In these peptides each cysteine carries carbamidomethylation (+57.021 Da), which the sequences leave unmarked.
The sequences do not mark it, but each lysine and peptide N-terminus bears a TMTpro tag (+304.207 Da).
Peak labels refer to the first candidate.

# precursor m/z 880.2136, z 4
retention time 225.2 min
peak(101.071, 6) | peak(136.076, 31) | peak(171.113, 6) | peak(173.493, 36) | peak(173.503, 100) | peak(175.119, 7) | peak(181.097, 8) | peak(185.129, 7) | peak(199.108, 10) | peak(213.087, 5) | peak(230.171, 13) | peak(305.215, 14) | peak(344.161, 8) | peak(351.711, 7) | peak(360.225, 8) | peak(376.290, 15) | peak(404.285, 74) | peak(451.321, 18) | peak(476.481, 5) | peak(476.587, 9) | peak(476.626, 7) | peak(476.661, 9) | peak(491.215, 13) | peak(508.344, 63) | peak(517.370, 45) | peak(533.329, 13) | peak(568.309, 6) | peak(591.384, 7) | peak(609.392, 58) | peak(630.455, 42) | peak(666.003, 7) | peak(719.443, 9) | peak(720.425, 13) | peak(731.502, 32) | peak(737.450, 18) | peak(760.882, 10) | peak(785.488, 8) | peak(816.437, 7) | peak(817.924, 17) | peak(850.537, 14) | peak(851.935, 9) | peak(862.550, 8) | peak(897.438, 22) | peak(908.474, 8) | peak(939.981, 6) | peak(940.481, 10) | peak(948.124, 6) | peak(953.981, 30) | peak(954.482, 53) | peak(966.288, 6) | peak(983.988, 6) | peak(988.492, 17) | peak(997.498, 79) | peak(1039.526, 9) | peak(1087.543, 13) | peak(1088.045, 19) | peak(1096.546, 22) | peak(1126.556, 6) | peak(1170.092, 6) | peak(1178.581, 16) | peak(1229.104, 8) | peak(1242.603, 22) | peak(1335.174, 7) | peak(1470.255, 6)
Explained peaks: 451.321: y1, 508.344: y2, 609.392: y3, 737.450: y4, 850.537: y5, 404.285: b1, 533.329: b2, 568.309: b7++, 760.882: b10++, 897.438: b12++, 953.981: b13++, 997.498: b14++, 1096.546: b16++, 1242.603: b18++, 591.384: y3-H2O, 719.443: y4-H2O, 720.425: y4-NH3, 360.225: y4-H2O++, 988.492: b14-H2O++, 1087.543: b16-H2O++, 1088.045: b16-NH3++, 376.290: a1, 171.113: internal-PT-CO, 181.097: internal-PT-H2O, 185.129: internal-LA, 199.108: internal-PT, 491.215: internal-PTYE, 101.071: Q immonium, 136.076: Y immonium, 305.215: intact tag, 954.482: b13++ isotope
Best match: VEPADRYPQCLCLSPTYELALQTGK
How sure: 99%
Could also be: none
Theoretical neutral mass: 3516.8242 Da; Precursor mass error: +0.3 ppm; Backbone bonds with an ion: 14 of 24; Organism: Mus musculus; Order not fixed by the main ion series: P3-Y7, P8-C10, L11-C12, P15-T16, Y17-E18, L19-A20

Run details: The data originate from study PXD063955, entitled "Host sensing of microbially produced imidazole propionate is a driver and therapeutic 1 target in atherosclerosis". Source organism: Mus musculus. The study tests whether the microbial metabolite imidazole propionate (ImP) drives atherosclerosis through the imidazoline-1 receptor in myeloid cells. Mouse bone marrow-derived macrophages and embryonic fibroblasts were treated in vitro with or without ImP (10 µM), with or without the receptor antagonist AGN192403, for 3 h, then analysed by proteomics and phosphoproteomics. The digest was prepared with trypsin. The measurements used Orbitrap Fusion as the mass spectrometer and HCD for fragmentation.